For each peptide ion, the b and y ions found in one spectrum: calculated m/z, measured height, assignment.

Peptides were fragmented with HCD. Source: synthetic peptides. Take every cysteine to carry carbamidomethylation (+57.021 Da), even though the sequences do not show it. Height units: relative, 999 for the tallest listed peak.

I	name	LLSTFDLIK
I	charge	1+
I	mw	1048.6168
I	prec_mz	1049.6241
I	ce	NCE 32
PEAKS
[147.113, 132] = y1;
[227.175, 155] = b2;
[260.197, 95] = y2;
[373.281, 493] = y3;
[488.308, 415] = y4;
[635.376, 224] = y5;
[677.350, 999] = b6;
[736.424, 277] = y6;
[790.435, 846] = b7;
[823.456, 393] = y7;
[903.519, 335] = b8

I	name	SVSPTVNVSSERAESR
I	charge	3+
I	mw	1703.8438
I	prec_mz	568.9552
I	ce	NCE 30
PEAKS
[175.119, 14] = y1;
[187.108, 246] = b2;
[262.151, 100] = y2;
[274.140, 73] = b3;
[309.670, 8] = y5++;
[417.707, 8] = y7++;
[461.223, 46] = y8++;
[462.231, 14] = y4;
[472.240, 17] = b5;
[510.757, 50] = y9++;
[567.779, 238] = y10++;
[617.313, 187] = y11++;
[667.837, 286] = y12++;
[716.363, 616] = y13++;
[759.879, 999] = y14++;
[809.413, 3] = y15++

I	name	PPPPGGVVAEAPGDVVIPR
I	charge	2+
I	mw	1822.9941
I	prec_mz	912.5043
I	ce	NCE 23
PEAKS
[195.113, 25] = b2;
[272.172, 16] = y2;
[583.393, 94] = y5;
[602.330, 9] = b7;
[701.398, 7] = b8;
[766.925, 6] = y16++;
[815.452, 999] = y17++;
[852.494, 33] = y8;
[863.978, 321] = y18++;
[901.478, 25] = b10;
[923.531, 30] = y9;
[972.515, 19] = b11;
[1123.611, 16] = y11;
[1241.616, 49] = b14;
[1532.843, 8] = y16;
[1552.837, 6] = b17;
[1629.896, 32] = y17

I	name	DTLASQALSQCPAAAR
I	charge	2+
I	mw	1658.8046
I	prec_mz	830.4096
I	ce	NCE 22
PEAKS
[175.119, 109] = y1;
[217.082, 38] = b2;
[246.156, 275] = y2;
[317.193, 139] = y3;
[330.166, 188] = b3;
[388.230, 17] = y4;
[401.203, 313] = b4;
[485.283, 569] = y5;
[488.235, 124] = b5;
[586.796, 50] = y11++;
[616.294, 104] = b6;
[630.312, 128] = y12++;
[645.314, 518] = y6;
[665.830, 123] = y13++;
[687.331, 429] = b7;
[722.372, 118] = y14++;
[773.372, 324] = y7;
[800.415, 375] = b8;
[860.404, 999] = y8;
[887.447, 98] = b9;
[973.488, 594] = y9;
[1015.505, 85] = b10;
[1044.526, 462] = y10;
[1172.584, 156] = y11;
[1175.536, 170] = b11;
[1259.616, 227] = y12;
[1330.653, 44] = y13;
[1414.663, 46] = b14

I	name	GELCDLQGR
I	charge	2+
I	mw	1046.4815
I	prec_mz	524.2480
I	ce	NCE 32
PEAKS
[175.119, 58] = y1;
[187.071, 340] = b2;
[232.140, 180] = y2;
[300.155, 90] = b3;
[360.199, 174] = y3;
[374.674, 108] = y6++;
[431.216, 80] = y7++;
[473.283, 315] = y4;
[575.213, 8] = b5;
[588.310, 668] = y5;
[748.341, 999] = y6;
[861.425, 422] = y7